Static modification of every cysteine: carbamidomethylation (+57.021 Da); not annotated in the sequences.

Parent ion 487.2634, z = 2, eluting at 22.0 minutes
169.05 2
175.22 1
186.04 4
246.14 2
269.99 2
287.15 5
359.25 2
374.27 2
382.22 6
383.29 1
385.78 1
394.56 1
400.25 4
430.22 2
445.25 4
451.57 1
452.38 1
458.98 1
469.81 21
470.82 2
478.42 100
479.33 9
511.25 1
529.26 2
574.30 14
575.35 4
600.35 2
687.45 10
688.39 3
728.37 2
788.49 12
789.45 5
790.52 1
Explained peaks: y(2) at 246.14; y(3) at 374.27; y(4) at 445.25; y(5) at 574.30; y(6) at 687.45; y(7) at 788.49; b(2) at 186.04; b(3) at 287.15; b(4) at 400.25; b(5) at 529.26; b(6) at 600.35; b(7) at 728.37; b(4)-H2O at 382.22; p-H2O 2+ at 478.42; y(5) isotope at 575.35; y(6) isotope at 688.39; y(7) isotope at 789.45
Proposed peptides:
* GQTIEAQAR (99%)
Mods: none; Calculated monoisotopic mass: 972.4989 Da; Precursor error: +13.7 ppm; Explained intensity: 78%; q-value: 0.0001; Neutral mass: 972.512 Da

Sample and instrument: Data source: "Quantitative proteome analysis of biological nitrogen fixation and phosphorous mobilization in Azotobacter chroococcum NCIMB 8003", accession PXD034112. Sample conditions: organism: Azotobacter chroococcum; strain: NCIMB 8003; material: cells. Cleavage enzyme: trypsin. Instrument used: Orbitrap Fusion. Fragmentation used: CID. Low-resolution MS/MS; allow 0.5 m/z on fragment masses.